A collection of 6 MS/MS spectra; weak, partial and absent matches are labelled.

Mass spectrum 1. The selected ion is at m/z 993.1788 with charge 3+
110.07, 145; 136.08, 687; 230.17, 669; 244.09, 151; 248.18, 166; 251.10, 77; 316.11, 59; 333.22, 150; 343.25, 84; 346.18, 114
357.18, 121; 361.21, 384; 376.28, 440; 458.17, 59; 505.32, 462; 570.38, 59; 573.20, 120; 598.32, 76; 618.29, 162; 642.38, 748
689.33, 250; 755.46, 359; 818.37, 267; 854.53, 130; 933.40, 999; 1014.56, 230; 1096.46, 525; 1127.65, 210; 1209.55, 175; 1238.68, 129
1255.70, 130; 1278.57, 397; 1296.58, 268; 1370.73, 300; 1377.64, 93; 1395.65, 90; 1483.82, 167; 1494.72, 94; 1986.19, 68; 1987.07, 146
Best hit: (tmt)-MPC(cam)AEDYLSVVLN(deam)QLC(cam)VLHEK(tmt) (prob. 0.99)
PTMs: a TMT 6/10/11-plex tag on the N-terminus, carbamidomethylation on C3, deamidation on N13, carbamidomethylation on C16 and a TMT 6/10/11-plex tag on K21
Theoretical neutral mass: 2976.5165 Da
Cleavages seen: 19 of 20
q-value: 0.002
From protein: Albumin (ALB, P02768)
Species: Homo sapiens
Interpreted peaks:
110.07, 145 imm H; 136.08, 687 imm Y; 230.17, 669 intact tag; 244.09, 151 N(deam)Q internal; 248.18, 166 ?; 251.10, 77 ?; 316.11, 59 AED internal; 333.22, 150 a1+; 343.25, 84 ?; 346.18, 114 ?
357.18, 121 LN(deam)Q internal; 361.21, 384 b1+; 376.28, 440 y1+; 458.17, 59 PC(cam)AE internal; 505.32, 462 y2+; 570.38, 59 ?; 573.20, 120 PC(cam)AED internal; 598.32, 76 ?; 618.29, 162 b3+; 642.38, 748 y3+
689.33, 250 b4+; 755.46, 359 y4+; 818.37, 267 b5+; 854.53, 130 y5+; 933.40, 999 b6+; 1014.56, 230 y6+; 1096.46, 525 b7+; 1127.65, 210 y7+; 1209.55, 175 b8+; 1238.68, 129 y8-NH3+
1255.70, 130 y8+; 1278.57, 397 b9-H2O+; 1296.58, 268 b9+; 1370.73, 300 y9+; 1377.64, 93 b10-H2O+; 1395.65, 90 b10+; 1483.82, 167 y10+; 1494.72, 94 b11+; 1986.19, 68 ?; 1987.07, 146 ?

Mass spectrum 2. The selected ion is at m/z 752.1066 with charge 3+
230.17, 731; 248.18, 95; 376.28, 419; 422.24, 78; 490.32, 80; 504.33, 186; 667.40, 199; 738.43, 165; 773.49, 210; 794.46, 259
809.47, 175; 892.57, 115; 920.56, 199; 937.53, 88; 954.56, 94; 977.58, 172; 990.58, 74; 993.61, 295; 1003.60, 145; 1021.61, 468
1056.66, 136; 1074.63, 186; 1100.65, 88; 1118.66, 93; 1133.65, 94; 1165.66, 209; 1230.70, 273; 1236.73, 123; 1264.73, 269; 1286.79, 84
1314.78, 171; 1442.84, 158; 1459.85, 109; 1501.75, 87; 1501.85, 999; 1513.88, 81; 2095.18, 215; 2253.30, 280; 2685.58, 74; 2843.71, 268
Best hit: (tmt)-EQGYTK(tmt)VPVPGYTK(tmt) (prob. 0.80)
Interpreted peaks:
230.17, 731 intact tag; 248.18, 95 ?; 376.28, 419 y1+; 422.24, 78 ?; 490.32, 80 ?; 504.33, 186 ?; 667.40, 199 ?; 738.43, 165 ?; 773.49, 210 ?; 794.46, 259 y5+
809.47, 175 ?; 892.57, 115 ?; 920.56, 199 ?; 937.53, 88 ?; 954.56, 94 ?; 977.58, 172 ?; 990.58, 74 y7+; 993.61, 295 ?; 1003.60, 145 ?; 1021.61, 468 ?
1056.66, 136 ?; 1074.63, 186 ?; 1100.65, 88 ?; 1118.66, 93 ?; 1133.65, 94 ?; 1165.66, 209 b6+; 1230.70, 273 ?; 1236.73, 123 a7+; 1264.73, 269 b7+; 1286.79, 84 ?
1314.78, 171 ?; 1442.84, 158 b9-H2O+; 1459.85, 109 ?; 1501.75, 87 ?; 1501.85, 999 ?; 1513.88, 81 ?; 2095.18, 215 ?; 2253.30, 280 ?; 2685.58, 74 ?; 2843.71, 268 ?

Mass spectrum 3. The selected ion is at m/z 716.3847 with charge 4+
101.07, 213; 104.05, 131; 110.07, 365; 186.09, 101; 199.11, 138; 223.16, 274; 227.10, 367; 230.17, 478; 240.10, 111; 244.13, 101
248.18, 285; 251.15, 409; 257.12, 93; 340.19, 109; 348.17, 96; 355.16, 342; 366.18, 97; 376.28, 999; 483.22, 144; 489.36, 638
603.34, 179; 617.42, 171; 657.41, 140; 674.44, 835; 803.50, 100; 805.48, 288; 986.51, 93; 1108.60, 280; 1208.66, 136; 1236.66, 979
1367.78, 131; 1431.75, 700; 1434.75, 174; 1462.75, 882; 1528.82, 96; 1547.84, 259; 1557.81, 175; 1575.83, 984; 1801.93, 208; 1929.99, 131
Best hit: HLDQQEK(tmt)QPELPEQQMGQLK(tmt) (prob. 0.99)
PTMs: a TMT 6/10/11-plex tag on K7 and a TMT 6/10/11-plex tag on K20
Theoretical neutral mass: 2861.5111 Da
Cleavages seen: 13 of 19
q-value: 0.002
From protein: Involucrin (IVL, P07476)
Species: Homo sapiens
Interpreted peaks:
101.07, 213 imm Q; 104.05, 131 imm M; 110.07, 365 imm H; 186.09, 101 GQ internal; 199.11, 138 PE-CO internal; 223.16, 274 a2+; 227.10, 367 PE internal; 230.17, 478 intact tag; 240.10, 111 ?; 244.13, 101 ?
248.18, 285 ?; 251.15, 409 b2+; 257.12, 93 QQ internal; 340.19, 109 PEL internal; 348.17, 96 b3-H2O+; 355.16, 342 QPE internal; 366.18, 97 b3+; 376.28, 999 y1+; 483.22, 144 PEQQ internal; 489.36, 638 y2+
603.34, 179 ?; 617.42, 171 y3+; 657.41, 140 y4-NH3+; 674.44, 835 y4+; 803.50, 100 ?; 805.48, 288 y5+; 986.51, 93 ?; 1108.60, 280 b7+; 1208.66, 136 a8+; 1236.66, 979 b8+
1367.78, 131 ?; 1431.75, 700 ?; 1434.75, 174 a10+; 1462.75, 882 b10+; 1528.82, 96 ?; 1547.84, 259 a11+; 1557.81, 175 b11-H2O+; 1575.83, 984 b11+; 1801.93, 208 b13+; 1929.99, 131 b14+

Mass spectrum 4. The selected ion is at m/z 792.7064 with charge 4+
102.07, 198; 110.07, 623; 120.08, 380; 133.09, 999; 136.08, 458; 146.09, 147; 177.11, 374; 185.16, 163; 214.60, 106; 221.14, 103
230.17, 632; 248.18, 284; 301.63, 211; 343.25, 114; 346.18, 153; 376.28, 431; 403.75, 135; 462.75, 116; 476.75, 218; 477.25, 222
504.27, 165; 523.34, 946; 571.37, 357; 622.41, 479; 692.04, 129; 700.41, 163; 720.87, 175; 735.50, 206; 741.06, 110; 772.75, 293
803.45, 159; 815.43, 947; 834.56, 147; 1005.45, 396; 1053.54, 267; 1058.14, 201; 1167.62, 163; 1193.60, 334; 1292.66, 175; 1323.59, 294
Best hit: (tmt)-LLDEDHTGTVEFK(tmt)EFLVLVFK(tmt) picked at isotope +1 (prob. 0.99)
PTMs: a TMT 6/10/11-plex tag on the N-terminus, a TMT 6/10/11-plex tag on K13 and a TMT 6/10/11-plex tag on K21
Theoretical neutral mass: 3165.7934 Da
Cleavages seen: 11 of 20
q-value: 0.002
From protein: Cornulin (CRNN, Q9UBG3)
Species: Homo sapiens
Interpreted peaks:
102.07, 198 ?; 110.07, 623 imm H; 120.08, 380 imm F; 133.09, 999 ?; 136.08, 458 ?; 146.09, 147 ?; 177.11, 374 ?; 185.16, 163 ?; 214.60, 106 ?; 221.14, 103 ?
230.17, 632 intact tag; 248.18, 284 ?; 301.63, 211 ?; 343.25, 114 b1+; 346.18, 153 ?; 376.28, 431 y1+; 403.75, 135 ?; 462.75, 116 ?; 476.75, 218 b6++; 477.25, 222 b6++ 13C
504.27, 165 ?; 523.34, 946 y2+; 571.37, 357 b3+; 622.41, 479 y3+; 692.04, 129 ?; 700.41, 163 b4+; 720.87, 175 ?; 735.50, 206 y4+; 741.06, 110 ?; 772.75, 293 ?
803.45, 159 ?; 815.43, 947 b5+; 834.56, 147 y5+; 1005.45, 396 ?; 1053.54, 267 b7+; 1058.14, 201 ?; 1167.62, 163 ?; 1193.60, 334 b9-H2O+; 1292.66, 175 b10-H2O+; 1323.59, 294 ?

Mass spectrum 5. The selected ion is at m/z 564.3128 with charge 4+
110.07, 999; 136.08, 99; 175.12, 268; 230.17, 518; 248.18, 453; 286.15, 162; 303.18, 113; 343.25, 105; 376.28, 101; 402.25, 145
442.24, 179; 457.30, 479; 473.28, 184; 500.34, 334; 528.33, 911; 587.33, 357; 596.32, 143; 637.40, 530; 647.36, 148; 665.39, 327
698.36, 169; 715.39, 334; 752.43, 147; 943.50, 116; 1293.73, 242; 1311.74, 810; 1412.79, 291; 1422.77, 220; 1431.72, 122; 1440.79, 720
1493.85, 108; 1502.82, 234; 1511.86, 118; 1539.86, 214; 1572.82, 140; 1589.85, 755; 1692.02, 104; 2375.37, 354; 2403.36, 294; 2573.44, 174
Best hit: (tmt)-LNAHSSK(tmt)DEVQNAVQR (prob. 0.99)
PTMs: a TMT 6/10/11-plex tag on the N-terminus and a TMT 6/10/11-plex tag on K7
Theoretical neutral mass: 2253.2231 Da
Cleavages seen: 13 of 15
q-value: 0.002
From protein: Collagen alpha-3(VI) chain (COL6A3, P12111)
Species: Homo sapiens
Interpreted peaks:
110.07, 999 imm H; 136.08, 99 ?; 175.12, 268 y1+; 230.17, 518 intact tag; 248.18, 453 ?; 286.15, 162 y2-NH3+; 303.18, 113 y2+; 343.25, 105 b1+; 376.28, 101 ?; 402.25, 145 y3+
442.24, 179 ?; 457.30, 479 b2+; 473.28, 184 y4+; 500.34, 334 a3+; 528.33, 911 b3+; 587.33, 357 y5+; 596.32, 143 ?; 637.40, 530 a4+; 647.36, 148 SSK(tmt)D internal; 665.39, 327 b4+
698.36, 169 y6-NH3+; 715.39, 334 y6+; 752.43, 147 b5+; 943.50, 116 y8+; 1293.73, 242 b8-H2O+; 1311.74, 810 b8+; 1412.79, 291 a9+; 1422.77, 220 b9-H2O+; 1431.72, 122 ?; 1440.79, 720 b9+
1493.85, 108 ?; 1502.82, 234 y11+; 1511.86, 118 a10+; 1539.86, 214 b10+; 1572.82, 140 y12-NH3+; 1589.85, 755 y12+; 1692.02, 104 ?; 2375.37, 354 ?; 2403.36, 294 ?; 2573.44, 174 ?

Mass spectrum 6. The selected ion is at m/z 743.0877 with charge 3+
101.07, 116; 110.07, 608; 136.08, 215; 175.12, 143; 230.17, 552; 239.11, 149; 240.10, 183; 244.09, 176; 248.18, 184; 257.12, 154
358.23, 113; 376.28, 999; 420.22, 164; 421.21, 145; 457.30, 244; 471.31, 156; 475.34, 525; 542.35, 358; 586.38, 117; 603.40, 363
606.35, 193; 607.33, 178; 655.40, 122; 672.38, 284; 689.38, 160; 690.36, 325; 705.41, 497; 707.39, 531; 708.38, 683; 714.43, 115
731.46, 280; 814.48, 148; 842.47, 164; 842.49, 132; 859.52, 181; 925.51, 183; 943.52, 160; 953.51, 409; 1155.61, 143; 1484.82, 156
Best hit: (tmt)-QTFTPPPQ(deam)LQQQQVK(tmt) (prob. 0.45) / (tmt)-QTFTPPPQLQ(deam)QQQVK(tmt) (prob. 0.45)
From protein: Small proline-rich protein 3 (SPRR3, Q9UBC9)
Species: Homo sapiens
Interpreted peaks (first sequence):
101.07, 116 imm Q; 110.07, 608 ?; 136.08, 215 ?; 175.12, 143 ?; 230.17, 552 intact tag; 239.11, 149 ?; 240.10, 183 ?; 244.09, 176 ?; 248.18, 184 ?; 257.12, 154 ?
358.23, 113 b1+; 376.28, 999 y1+; 420.22, 164 ?; 421.21, 145 PPPQ(deam) internal; 457.30, 244 ?; 471.31, 156 ?; 475.34, 525 y2+; 542.35, 358 ?; 586.38, 117 y3-NH3+; 603.40, 363 y3+
606.35, 193 b3+; 607.33, 178 ?; 655.40, 122 ?; 672.38, 284 ?; 689.38, 160 b4-H2O+; 690.36, 325 b4-NH3+; 705.41, 497 ?; 707.39, 531 b4+; 708.38, 683 ?; 714.43, 115 y4-NH3+
731.46, 280 y4+; 814.48, 148 ?; 842.47, 164 ?; 842.49, 132 y5-NH3+; 859.52, 181 y5+; 925.51, 183 ?; 943.52, 160 ?; 953.51, 409 ?; 1155.61, 143 ?; 1484.82, 156 ?

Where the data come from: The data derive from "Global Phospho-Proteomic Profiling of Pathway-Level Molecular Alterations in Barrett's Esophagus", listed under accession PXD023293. The biological material was derived from Homo sapiens. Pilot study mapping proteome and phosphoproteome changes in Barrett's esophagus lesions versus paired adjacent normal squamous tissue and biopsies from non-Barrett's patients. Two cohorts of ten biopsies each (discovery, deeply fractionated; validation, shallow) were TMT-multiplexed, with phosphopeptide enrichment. Proteolysis was carried out with trypsin. Instrument | Q Exactive HF-X. Where isotope peaks gave a fragment's charge, it was converted to its singly charged m/z.